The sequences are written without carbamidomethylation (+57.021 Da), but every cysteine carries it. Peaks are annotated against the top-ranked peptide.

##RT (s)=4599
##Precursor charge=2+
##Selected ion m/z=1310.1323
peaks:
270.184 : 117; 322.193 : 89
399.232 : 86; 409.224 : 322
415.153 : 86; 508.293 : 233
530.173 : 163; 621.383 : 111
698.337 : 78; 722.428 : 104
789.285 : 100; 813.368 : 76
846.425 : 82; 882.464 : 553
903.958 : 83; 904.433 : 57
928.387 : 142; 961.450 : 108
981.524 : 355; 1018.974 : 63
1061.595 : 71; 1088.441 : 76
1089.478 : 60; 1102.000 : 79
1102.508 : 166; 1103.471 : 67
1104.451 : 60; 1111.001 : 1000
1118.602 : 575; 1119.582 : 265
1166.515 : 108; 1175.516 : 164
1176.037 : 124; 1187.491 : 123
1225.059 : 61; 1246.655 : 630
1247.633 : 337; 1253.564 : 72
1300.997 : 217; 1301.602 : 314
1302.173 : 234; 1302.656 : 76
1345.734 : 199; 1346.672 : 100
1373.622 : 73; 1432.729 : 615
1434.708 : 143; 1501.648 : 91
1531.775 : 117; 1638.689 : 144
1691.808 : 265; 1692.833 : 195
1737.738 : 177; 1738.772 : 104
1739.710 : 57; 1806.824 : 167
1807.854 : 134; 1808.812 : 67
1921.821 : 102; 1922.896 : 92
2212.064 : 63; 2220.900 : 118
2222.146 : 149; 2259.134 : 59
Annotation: y(19)++ = 1111.00, y(10) = 1246.66, y(12) = 1432.73, y(7) = 882.46, y(8) = 981.52, y(3) = 409.22, precursor-NH3++ = 1301.60, y(14) = 1691.81, y(4) = 508.29, y(19)-NH3++ = 1102.51, y(20)++ = 1175.52, int. PSDDD = 530.17, b(15) = 1638.69, b(9) = 928.39, b(11) = 1187.49, b(3) = 270.18, y(13) = 1531.78, y(5) = 621.38, y(16)++ = 961.45, y(20)-H2O++ = 1166.52, y(6) = 722.43, b(14) = 1501.65, y(2) = 322.19, b(4) = 399.23, y(14)++ = 846.43, y(19)-H2O++ = 1102.00, b(7) = 698.34, b(8) = 813.37, b(10) = 1088.44, y(22)++ = 1253.56, y(17)++ = 1018.97, y(21)++ = 1225.06
Possible identities: {"LGVEPSDDDCVSVQHVCTIVSFR": 0.99}
PTMs: only the fixed ones; Formula: C110H175N31O39S2; Theoretical neutral mass: 2618.2105 Da; Precursor mass error: +15.1 ppm; From protein: Hexokinase-1 (HK1, P19367); Location: 359-381; Stretches of unproven order: P5-S6, S12-V13, F22-R23

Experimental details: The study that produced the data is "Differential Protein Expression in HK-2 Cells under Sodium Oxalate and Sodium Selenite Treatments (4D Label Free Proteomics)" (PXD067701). Sampled organism(s): Homo sapiens. Conditions of this sample: strain: HK-2; material: cells; treatment: sodium oxalate. The digesting enzyme was trypsin. Spectra from Q Exactive, fragmentation method HCD.